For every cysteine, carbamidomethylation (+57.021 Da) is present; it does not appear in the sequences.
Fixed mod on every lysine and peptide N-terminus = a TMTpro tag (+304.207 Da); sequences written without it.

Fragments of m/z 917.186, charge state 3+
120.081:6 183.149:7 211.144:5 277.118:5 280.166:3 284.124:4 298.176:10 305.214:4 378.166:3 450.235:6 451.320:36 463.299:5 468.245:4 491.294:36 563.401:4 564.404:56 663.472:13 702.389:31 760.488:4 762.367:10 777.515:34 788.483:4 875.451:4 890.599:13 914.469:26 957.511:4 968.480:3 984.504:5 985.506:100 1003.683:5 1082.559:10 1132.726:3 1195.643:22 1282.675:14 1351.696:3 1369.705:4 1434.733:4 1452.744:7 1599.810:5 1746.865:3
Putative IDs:
  WPNPDAPISSTFELINVIK (very high)
PTMs: only the fixed ones; Share of listed intensity explained: 92%; Bonds covered: 15 of 18; Precursor neutral mass: 2748.536 Da; Order not fixed by the main ion series: P2-N3, P4-D5, T11-F12
Ions assigned: 120.08 is immonium F, 183.15 is int. PI-CO, 211.14 is int. PI, 277.12 is int. FE, 280.17 is int. PIS-H2O, 284.12 is int. PDA, 298.18 is int. PIS, 305.21 is tag ion, 378.17 is int. TFE, 451.32 is y1, 463.30 is a1, 491.29 is b1, 564.40 is y2, 663.47 is y3, 702.39 is b3, 760.49 is y4-NH3, 777.52 is y4, 890.60 is y5, 914.47 is b5, 957.51 is a6, 968.48 is b6-NH3, 985.51 is b6, 1003.68 is y6, 1082.56 is b7, 1132.73 is y7, 1195.64 is b8, 1282.68 is b9, 1351.70 is b10-H2O, 1369.71 is b10, 1452.74 is b11-H2O, 1599.81 is b12-H2O, 1746.87 is b13

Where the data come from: The sample under study is from Rattus norvegicus. Conditions of this sample: material: hippocampus; time: young adult (8 weeks old at start); tmt mix: ethanol gavage and water gavage rats; fraction: 14. Protease used: trypsin. Recorded on Q Exactive HF.